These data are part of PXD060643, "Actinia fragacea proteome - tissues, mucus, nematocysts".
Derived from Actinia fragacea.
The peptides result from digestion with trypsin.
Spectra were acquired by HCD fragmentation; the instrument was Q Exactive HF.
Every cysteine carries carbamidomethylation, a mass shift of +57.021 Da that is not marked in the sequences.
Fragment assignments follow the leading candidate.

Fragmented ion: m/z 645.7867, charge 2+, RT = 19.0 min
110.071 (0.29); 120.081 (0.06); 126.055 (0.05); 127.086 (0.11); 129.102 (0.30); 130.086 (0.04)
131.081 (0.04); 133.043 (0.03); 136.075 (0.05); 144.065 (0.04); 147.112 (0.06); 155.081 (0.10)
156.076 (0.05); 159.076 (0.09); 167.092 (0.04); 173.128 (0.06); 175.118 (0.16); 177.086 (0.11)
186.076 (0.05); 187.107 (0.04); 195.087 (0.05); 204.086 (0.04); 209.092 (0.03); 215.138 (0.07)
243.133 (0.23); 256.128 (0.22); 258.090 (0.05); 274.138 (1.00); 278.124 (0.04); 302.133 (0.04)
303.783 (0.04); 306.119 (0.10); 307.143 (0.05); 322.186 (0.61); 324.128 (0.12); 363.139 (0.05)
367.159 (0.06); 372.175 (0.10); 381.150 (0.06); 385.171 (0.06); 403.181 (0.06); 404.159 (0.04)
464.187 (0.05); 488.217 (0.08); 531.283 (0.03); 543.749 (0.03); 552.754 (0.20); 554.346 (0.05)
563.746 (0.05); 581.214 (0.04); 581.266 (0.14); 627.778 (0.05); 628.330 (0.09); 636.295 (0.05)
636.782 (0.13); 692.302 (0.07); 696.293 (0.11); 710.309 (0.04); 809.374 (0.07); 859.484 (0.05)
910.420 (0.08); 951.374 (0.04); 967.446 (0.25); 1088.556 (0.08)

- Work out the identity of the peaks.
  {"175.118": "y1", "322.186": "y2", "581.266": "y5", "696.293": "y6", "809.374": "y7", "910.420": "y8", "967.446": "y9", "552.754": "y10^2", "324.128": "b3", "381.150": "b4", "710.309": "b7", "543.749": "y10-18^2", "306.119": "b3-18", "363.139": "b4-18", "464.187": "b5-18", "692.302": "b7-18", "951.374": "b10-18", "159.076": "a2", "636.782": "precursor-18^2", "167.092": "internal GH-28", "195.087": "internal GH", "215.138": "internal TI", "110.071": "immonium H", "120.081": "immonium F"}

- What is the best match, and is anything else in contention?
  EGHGTIDSGN[+0.9840]FR 99%

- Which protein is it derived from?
  Myosin-2 essential light chain-like (LOC116306524, A0A6P8J4P7, Actinia tenebrosa), residues 94 to 105.

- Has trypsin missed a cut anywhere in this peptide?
  No.

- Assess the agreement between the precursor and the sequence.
  The expected m/z is 645.7891, making the error -3.7 ppm.

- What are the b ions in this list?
  b3, b4 and b7.